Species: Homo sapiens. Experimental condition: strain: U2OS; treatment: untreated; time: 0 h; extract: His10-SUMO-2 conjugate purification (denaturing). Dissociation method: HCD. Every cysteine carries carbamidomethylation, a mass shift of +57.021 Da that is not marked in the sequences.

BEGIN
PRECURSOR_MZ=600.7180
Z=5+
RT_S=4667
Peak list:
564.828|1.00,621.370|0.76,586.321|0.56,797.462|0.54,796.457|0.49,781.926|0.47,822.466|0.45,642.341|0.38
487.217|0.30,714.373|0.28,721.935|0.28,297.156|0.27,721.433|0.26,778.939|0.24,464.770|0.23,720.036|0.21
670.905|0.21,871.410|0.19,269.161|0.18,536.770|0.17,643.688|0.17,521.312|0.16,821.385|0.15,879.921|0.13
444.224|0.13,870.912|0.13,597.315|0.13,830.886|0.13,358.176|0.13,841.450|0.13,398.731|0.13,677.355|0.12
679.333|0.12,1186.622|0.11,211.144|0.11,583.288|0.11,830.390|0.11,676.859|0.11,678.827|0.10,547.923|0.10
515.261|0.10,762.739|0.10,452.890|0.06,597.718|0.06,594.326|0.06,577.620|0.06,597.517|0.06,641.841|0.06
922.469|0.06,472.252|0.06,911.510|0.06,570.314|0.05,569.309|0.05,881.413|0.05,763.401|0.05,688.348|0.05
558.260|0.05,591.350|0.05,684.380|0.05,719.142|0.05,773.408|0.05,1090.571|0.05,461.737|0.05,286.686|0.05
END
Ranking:
1. (ac)-SLSRDLKDDFHSDTVLSILNEQRIR: 99%
PTMs: acetylation on the N-terminus
Chemical formula: C128H211N39O44
Calculated mass: 2998.5472 Da
Error: +2.1 ppm
Share of listed intensity explained: 55%
Protein's organism: Homo sapiens
Observed mass: 2998.554 Da
Labelled peaks:
286.69,y4^2
464.77,y7^2 +LNE
521.31,y8^2 +I
564.83,y9^2 +S
621.37,y10^2 +L
670.91,y11^2 +V
721.43,y12^2 +T
778.94,y13^2 +D
822.47,y14^2 +S
594.33,y15^3 +H
720.04,y18^3 +DDF
762.74,y19^3 +K
714.37,b6
536.77,b9^2 +KDD
358.18,b9^3
678.83,b11^2 +FH
452.89,b11^3
830.39,b14^2 +SDT
879.92,b15^2 +V
684.38,y5-NH3
911.51,y7-NH3
583.29,b5-H2O
821.39,b14-H2O^2
870.91,b15-H2O^2
871.41,b15-NH3^2
597.32,prec-NH3^5
472.25,internal LSRD
597.52,prec-NH3^5 M+1
597.72,prec-NH3^5 M+2
679.33,b11^2 M+1
721.94,y12^2 M+1
830.89,b14^2 M+1